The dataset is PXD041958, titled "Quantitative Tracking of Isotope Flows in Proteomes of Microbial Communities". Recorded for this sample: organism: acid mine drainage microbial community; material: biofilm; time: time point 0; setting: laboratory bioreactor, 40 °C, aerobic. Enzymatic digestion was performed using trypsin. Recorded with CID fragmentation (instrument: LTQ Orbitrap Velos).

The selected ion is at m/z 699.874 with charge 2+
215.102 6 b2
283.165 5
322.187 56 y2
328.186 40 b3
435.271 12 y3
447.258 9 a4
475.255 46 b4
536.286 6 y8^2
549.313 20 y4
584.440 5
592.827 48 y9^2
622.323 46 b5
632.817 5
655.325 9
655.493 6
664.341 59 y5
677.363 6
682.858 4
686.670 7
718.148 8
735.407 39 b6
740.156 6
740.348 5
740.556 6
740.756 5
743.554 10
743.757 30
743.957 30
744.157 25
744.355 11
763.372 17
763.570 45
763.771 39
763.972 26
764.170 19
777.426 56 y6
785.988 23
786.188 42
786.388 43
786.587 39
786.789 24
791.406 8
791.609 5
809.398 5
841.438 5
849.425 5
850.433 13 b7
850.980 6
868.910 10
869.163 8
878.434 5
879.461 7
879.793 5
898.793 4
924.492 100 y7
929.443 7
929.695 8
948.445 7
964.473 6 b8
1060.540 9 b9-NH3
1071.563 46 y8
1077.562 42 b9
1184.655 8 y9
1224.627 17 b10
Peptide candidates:
1) DVLFFIDNIFR [secure]
Mods: none
Theoretical neutral mass: 1397.7343 Da
Share of listed intensity explained: 53%
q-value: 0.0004
Order not fixed by the main ion series: D1-V2